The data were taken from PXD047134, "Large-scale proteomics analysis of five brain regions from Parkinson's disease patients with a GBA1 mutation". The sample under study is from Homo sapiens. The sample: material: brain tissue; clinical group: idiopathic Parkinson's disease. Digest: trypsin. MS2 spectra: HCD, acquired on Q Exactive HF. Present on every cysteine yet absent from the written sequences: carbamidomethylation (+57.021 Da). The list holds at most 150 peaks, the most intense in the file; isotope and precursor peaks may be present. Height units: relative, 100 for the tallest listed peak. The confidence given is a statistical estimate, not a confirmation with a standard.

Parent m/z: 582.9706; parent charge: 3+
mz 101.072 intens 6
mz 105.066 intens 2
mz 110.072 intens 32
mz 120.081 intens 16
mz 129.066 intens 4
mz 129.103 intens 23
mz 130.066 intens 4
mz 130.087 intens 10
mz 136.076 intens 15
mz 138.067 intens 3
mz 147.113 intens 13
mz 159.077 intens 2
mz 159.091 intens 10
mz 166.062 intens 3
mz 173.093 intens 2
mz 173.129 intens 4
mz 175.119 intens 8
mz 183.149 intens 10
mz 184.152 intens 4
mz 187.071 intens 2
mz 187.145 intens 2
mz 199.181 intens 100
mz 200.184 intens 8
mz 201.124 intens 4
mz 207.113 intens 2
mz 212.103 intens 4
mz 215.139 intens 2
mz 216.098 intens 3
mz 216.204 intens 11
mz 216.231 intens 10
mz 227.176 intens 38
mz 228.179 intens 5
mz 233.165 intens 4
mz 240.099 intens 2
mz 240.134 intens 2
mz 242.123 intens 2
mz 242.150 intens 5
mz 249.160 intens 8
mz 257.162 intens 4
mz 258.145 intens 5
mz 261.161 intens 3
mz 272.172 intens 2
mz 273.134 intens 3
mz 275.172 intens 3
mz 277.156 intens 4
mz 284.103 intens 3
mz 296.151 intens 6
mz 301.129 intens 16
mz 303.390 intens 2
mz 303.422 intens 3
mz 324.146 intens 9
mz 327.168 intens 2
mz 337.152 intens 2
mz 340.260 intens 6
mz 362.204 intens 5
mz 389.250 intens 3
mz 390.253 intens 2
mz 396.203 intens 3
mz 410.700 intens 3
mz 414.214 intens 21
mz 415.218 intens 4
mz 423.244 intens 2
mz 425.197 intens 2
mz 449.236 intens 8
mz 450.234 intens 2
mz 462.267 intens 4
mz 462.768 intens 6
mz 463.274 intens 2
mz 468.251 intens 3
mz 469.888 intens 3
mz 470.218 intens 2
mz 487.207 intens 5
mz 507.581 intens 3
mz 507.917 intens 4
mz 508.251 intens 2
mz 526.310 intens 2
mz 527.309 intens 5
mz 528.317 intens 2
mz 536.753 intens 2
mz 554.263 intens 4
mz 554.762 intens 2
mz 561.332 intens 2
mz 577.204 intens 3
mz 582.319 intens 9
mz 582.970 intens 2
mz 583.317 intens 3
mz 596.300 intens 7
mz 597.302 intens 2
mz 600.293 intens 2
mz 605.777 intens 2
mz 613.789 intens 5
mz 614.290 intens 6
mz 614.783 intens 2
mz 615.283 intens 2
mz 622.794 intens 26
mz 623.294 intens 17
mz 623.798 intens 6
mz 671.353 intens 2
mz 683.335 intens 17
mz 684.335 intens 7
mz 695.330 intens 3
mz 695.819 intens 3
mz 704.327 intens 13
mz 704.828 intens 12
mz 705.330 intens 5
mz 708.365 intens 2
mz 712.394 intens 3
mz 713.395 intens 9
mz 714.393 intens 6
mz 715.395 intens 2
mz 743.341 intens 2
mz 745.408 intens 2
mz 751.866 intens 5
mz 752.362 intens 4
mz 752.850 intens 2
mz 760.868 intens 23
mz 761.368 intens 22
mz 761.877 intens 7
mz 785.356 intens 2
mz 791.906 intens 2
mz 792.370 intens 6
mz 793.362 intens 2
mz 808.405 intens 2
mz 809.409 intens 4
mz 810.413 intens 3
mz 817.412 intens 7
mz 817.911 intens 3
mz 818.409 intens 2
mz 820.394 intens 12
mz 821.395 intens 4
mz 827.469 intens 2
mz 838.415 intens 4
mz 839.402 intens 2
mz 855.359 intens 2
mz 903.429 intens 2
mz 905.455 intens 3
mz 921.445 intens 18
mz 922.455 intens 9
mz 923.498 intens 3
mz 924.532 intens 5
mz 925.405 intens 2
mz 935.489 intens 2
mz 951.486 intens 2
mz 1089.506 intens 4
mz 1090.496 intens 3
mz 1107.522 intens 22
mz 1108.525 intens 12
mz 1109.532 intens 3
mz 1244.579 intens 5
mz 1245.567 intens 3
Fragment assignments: 199.181 -> a2 | 227.176 -> b2 | 110.072 -> immonium H | 622.794 -> y10^2 | 760.868 -> y12^2 | 129.103 -> y1-H2O | 761.368 -> y12^2 M+1 | 1107.522 -> y9 | 414.214 -> int LYH | 921.445 -> y8 | 683.335 -> y6 | 623.294 -> y10^2 M+1 | 120.081 -> immonium F | 301.129 -> int YH | 136.076 -> immonium Y | 147.113 -> y1 | 704.327 -> y11^2 | 704.828 -> y11^2 M+1 | 820.394 -> y7 | 1108.525 -> y9 M+1 | 159.091 -> immonium W | 130.087 -> y1-NH3 | 324.146 -> int HW | 922.455 -> y8 M+1 | 449.236 -> y4 | 249.160 -> int LY-CO | 200.184 -> a2 M+1 | 596.300 -> y5 | 817.412 -> y13^2 | 684.335 -> y6 M+1 | 296.151 -> int HW-CO | 623.798 -> y10^2 M+2 | 101.072 -> immonium Q | 614.290 -> y10-H2O^2 M+1 | 340.260 -> b3 | 613.789 -> y10-H2O^2 | 705.330 -> y11^2 M+2 | 228.179 -> b2 M+1 | 258.145 -> y2-NH3 | 1244.579 -> y10 | 751.866 -> y12-H2O^2 | 487.207 -> int YHW | 362.204 -> y3 | 415.218 -> int LYH M+1 | 821.395 -> y7 M+1 | 752.362 -> y12-H2O^2 M+1 | 257.162 -> y2-H2O | 554.263 -> y9^2 | 507.917 -> y12^3 M+1 | 277.156 -> int LY | 1089.506 -> y9-H2O | 275.172 -> y2 | 817.911 -> y13^2 M+1 | 1109.532 -> y9 M+2 | 469.888 -> y11^3 | 273.134 -> int YH-CO | 410.700 -> y7^2 | 507.581 -> y12^3 | 695.819 -> y11-NH3^2 | 1090.496 -> y9-NH3 | 216.098 -> int SQ | 600.293 -> int LYHW | 582.970 -> parent^3 | 818.409 -> y13^2 M+2 | 470.218 -> y11^3 M+1 | 903.429 -> y8-H2O | 808.405 -> y13-H2O^2 | 173.093 -> y3-NH3^2 | 597.302 -> y5 M+1 | 508.251 -> y12^3 M+2 | 554.762 -> y9^2 M+1
Candidate: LILYHWTHSFSSQK
Match confidence: firm, 99%
Formula: C83H119N21O21; Theoretical neutral mass: 1745.8889 Da; Error: +0.6 ppm; Intensity explained: 72%; Cleavages seen: 13 of 13; From protein: Ganglioside-induced differentiation-associated protein 1 (GDAP1, Q8TB36); Residues: 26-39; Protein's organism: Homo sapiens